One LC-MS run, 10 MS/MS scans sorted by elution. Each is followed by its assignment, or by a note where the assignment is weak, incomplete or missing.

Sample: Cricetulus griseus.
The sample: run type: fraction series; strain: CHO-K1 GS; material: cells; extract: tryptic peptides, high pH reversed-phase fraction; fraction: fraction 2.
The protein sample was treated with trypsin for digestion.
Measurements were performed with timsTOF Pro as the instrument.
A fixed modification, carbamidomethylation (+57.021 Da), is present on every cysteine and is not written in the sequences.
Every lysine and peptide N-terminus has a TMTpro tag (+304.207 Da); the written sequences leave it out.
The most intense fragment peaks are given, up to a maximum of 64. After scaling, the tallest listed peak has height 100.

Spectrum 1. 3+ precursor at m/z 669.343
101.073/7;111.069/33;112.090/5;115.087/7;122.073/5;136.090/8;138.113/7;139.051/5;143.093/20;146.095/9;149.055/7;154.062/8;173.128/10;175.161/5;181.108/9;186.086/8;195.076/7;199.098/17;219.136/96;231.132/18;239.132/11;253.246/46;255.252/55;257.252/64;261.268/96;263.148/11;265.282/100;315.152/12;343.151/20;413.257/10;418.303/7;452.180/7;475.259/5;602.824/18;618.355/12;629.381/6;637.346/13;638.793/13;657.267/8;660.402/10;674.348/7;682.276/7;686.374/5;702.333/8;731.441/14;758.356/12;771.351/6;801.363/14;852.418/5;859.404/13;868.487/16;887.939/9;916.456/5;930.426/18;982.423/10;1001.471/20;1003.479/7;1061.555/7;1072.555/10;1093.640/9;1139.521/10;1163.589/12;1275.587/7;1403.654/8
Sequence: LGQGAHHAAGQAGNEAGR (0.99)
PTMs: only the fixed ones
Explained intensity: 15%
From protein: Suprabasin (Sbsn, A0A9J7K1L0)
Peak assignments:
859.40	y9
930.43	y10
1001.47	y11
1275.59	y13
1403.65	y15
702.33	y15^2+
418.30	b1
660.40	b4
731.44	b5
868.49	b6
602.82	b10^2+
852.42	b15^2+
887.94	b16^2+
916.46	b17^2+

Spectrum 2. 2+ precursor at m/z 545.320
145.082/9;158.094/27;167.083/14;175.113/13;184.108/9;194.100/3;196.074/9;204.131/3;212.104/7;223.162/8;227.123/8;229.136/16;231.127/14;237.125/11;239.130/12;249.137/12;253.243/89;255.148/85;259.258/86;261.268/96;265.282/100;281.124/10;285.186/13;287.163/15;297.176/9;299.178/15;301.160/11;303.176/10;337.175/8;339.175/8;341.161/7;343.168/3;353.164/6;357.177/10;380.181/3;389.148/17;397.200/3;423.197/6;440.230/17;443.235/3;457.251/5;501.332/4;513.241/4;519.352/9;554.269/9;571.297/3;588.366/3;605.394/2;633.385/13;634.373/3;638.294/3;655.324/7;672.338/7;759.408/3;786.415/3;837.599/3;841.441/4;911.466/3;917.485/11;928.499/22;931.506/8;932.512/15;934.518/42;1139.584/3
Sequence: ITNPNAR (0.45); else LTNPNAR (0.45)
The sequence fits with Ile and with Leu.
Peak assignments (first sequence):
457.25	y4
571.30	y5
672.34	y6
519.35	b2
633.39	b3
158.09	y1-NH3
343.17	y3-NH3
440.23	y4-NH3
554.27	y5-NH3
655.32	y6-NH3
501.33	b2-H2O
605.39	a3

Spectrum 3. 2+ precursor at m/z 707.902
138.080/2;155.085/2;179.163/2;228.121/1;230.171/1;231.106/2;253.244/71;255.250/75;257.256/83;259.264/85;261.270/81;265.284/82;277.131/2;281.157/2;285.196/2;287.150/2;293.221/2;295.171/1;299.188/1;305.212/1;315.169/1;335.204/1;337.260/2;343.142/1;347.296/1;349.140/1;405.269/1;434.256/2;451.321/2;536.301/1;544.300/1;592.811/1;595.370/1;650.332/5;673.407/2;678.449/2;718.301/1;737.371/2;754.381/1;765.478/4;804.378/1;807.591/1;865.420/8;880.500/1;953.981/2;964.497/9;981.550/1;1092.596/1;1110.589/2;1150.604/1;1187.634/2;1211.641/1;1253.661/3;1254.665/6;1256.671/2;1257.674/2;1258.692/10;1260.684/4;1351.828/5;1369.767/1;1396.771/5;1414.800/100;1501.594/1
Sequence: ETDSQVK (0.90)
PTMs: only the fixed ones
Explained intensity: 19%
Peak assignments:
451.32	y1
678.45	y3
765.48	y4
880.50	y5
981.55	y6
434.26	b1
650.33	b3
737.37	b4
865.42	b5
964.50	b6
1414.80	p
305.21	cleaved tag

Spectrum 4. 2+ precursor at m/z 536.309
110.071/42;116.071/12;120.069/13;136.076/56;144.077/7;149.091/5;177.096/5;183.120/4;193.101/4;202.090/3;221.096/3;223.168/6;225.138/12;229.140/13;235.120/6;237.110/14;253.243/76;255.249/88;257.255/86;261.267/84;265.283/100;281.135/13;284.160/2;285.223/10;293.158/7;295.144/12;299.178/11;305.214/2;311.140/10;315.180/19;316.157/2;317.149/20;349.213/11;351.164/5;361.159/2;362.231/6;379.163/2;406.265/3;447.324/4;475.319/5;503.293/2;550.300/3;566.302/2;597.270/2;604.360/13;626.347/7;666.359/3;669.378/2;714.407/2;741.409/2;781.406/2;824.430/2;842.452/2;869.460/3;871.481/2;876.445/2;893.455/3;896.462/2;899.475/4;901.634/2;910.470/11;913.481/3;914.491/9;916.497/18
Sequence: TYGLGTR (0.90)
PTMs: only the fixed ones
Explained intensity: 11%
Peak assignments:
503.29	y5
666.36	y6
406.27	b1
626.35	b3
315.18	y3-H2O
316.16	y3-NH3
136.08	immonium Y
305.21	cleaved tag

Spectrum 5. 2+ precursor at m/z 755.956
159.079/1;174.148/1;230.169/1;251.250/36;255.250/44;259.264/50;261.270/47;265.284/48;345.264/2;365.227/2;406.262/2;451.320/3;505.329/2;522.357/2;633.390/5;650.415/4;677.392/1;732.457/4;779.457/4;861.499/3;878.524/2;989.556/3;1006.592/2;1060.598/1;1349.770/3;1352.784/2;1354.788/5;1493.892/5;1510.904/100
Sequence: TVQVEQAK (0.90)
PTMs: only the fixed ones
Explained intensity: 36%
Peak assignments:
451.32	y1
522.36	y2
650.42	y3
779.46	y4
878.52	y5
1006.59	y6
406.26	b1
505.33	b2
633.39	b3
732.46	b4
861.50	b5
989.56	b6
1060.60	b7
1510.90	p

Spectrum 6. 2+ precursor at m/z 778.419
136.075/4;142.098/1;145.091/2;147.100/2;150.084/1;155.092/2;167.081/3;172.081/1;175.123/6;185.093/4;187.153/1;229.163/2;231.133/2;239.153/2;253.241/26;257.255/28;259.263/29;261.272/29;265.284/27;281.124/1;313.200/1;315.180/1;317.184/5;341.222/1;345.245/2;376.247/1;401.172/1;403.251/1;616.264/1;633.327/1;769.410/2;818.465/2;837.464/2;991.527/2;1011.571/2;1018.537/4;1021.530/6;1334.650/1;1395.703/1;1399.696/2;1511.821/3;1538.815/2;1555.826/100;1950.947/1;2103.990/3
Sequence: TEPSVAEYTVR (0.90)
PTMs: only the fixed ones
Explained intensity: 36%
Peak assignments:
1021.53	y9
818.47	b5
1018.54	b7
769.41	p-H2O^2+
1555.83	p
136.08	immonium Y

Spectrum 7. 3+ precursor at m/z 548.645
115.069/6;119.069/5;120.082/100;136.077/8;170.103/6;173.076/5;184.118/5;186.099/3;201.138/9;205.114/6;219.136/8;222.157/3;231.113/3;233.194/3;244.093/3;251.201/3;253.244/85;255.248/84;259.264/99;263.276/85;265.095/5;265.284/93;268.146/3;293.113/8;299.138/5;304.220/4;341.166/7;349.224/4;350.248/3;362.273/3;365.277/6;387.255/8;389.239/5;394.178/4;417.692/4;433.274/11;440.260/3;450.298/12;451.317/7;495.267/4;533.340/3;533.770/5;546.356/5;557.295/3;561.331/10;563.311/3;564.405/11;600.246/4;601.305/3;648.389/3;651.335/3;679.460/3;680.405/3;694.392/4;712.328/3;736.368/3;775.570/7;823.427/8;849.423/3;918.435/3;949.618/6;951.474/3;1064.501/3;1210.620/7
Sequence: QQFDQEIK (0.99)
PTMs: only the fixed ones
Explained intensity: 19%
Peak assignments:
451.32	y1
564.41	y2
433.27	b1
561.33	b2
823.43	b4
951.47	b5
533.34	a2
680.41	a3
120.08	immonium F

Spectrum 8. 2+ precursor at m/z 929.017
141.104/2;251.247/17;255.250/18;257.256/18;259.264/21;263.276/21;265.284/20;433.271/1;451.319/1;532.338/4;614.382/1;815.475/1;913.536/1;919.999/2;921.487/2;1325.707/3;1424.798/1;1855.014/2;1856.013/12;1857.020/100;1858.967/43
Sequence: QVPEGEDIAYK (0.90)
PTMs: only the fixed ones
Explained intensity: 39%
Peak assignments:
451.32	y1
614.38	y2
913.54	y5
1325.71	y9
433.27	b1
532.34	b2
920.00	p-H2O^2+
1857.02	p

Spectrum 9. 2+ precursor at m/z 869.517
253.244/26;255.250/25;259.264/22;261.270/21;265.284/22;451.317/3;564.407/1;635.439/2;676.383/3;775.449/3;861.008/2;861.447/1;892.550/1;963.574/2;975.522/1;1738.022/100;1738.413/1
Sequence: EELVAEQAIK (0.45); else EELVAEQALK (0.45)
The sequence fits with Ile and with Leu.
Peak assignments (first sequence):
451.32	y1
564.41	y2
635.44	y3
892.55	y5
963.57	y6
676.38	b3
775.45	b4
975.52	b6
861.01	p-NH3^2+
1738.02	p

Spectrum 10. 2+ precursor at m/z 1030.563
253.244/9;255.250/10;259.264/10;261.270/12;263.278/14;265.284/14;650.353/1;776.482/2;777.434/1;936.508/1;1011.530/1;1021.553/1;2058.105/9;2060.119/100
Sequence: TIEEYAICPDLK (0.90)
PTMs: only the fixed ones
Explained intensity: 58%
From protein: Phosphoglucomutase 1 (Pgm1, A0A8C2N2H1)
Peak assignments:
776.48	y4
936.51	y5
777.43	b4
1011.53	b6
1021.55	p-H2O^2+
2060.12	p